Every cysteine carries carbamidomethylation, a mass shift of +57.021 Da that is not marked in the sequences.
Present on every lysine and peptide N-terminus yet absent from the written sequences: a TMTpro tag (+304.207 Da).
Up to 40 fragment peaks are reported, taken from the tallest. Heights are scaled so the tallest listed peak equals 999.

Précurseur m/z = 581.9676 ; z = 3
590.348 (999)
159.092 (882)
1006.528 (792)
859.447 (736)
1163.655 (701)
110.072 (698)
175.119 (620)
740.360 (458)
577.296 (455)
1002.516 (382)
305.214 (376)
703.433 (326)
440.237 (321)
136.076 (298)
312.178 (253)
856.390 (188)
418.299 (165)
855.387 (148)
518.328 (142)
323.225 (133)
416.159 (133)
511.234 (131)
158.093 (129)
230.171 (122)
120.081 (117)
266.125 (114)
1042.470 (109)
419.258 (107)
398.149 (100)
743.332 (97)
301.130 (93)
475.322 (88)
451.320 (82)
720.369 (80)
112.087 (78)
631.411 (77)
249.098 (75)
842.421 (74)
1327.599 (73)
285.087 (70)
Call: LGDLWDYHQHR - very strong, 99%
PTMs: only the fixed ones | Molecular formula: C73[13C]7H115N21[15N]2O21 | Matched intensity: 60% | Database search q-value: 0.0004 | Observed mass: 1742.881 Da | Stretches of unproven order: none
Peak labels: 590.348 [b3]; 159.092 [imm W]; 110.072 [imm H]; 175.119 [y1]; 740.360 [y5]; 577.296 [y4]; 305.214 [whole tag]; 703.433 [b4]; 440.237 [y3]; 136.076 [imm Y]; 312.178 [y2]; 418.299 [b1]; 855.387 [y6]; 416.159 [DYH internal]; 158.093 [y1-NH3]; 266.125 [HQ internal]; 301.130 [YH internal]; 475.322 [b2]; 112.087 [imm R-NH3]

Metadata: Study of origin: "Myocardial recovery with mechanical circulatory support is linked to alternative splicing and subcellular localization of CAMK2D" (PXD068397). The sample was obtained from Homo sapiens. Digestion: trypsin. Tandem mass spectra were obtained on Q Exactive HF-X. The peak lists were processed by MaxQuant, which moves fragments of known charge to their 1+ m/z.